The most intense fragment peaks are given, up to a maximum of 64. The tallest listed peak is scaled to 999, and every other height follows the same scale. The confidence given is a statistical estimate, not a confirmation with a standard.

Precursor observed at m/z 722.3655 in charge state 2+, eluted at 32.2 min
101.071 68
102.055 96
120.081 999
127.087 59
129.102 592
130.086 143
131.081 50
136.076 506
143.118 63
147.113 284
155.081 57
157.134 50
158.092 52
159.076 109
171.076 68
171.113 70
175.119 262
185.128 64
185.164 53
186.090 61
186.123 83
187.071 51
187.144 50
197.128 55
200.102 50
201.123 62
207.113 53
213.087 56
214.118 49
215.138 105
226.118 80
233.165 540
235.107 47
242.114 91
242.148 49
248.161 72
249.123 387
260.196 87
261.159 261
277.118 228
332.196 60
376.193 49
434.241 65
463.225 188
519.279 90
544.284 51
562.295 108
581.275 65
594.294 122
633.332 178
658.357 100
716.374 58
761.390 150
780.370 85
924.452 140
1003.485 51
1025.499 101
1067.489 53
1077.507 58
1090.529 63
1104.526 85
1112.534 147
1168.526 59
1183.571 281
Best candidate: FIASTYQAVSGSGR [firm, 99%]
Modified residues: none
Chemical formula: C63H98N18O21
Monoisotopic mass: 1442.7154 Da
Matched intensity: 54%
Bond coverage: 10 of 13
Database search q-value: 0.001
Observed mass: 1442.716 Da
Order not fixed by the main ion series: F1-I2, G11-G13
Fragment annotation:
120.081  imm F
233.165  a2
136.076  imm Y
1183.571  y12
175.119  y1
261.159  b2
463.225  y5
633.332  y7
761.390  y8
1112.534  y11
924.452  y9
159.076  internal AS
562.295  y6
1025.499  y10
171.113  internal AV
101.071  imm Q
185.128  internal IA
143.118  internal AV-CO
332.196  b3
158.092  y1-NH3
544.284  y6-H2O
157.134  internal IA-CO
200.102  internal QA
131.081  internal AS-CO
376.193  y4

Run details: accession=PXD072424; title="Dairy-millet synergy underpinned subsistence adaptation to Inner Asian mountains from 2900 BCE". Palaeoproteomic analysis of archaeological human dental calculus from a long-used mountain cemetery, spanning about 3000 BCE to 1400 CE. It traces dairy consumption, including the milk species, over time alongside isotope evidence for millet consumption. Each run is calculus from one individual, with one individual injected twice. The sample: organism: Homo sapiens; material: dental calculus; extract: EDTA demineralization, FASP tryptic digest. Proteins were proteolysed with trypsin. Acquisition instrument: Q Exactive HF.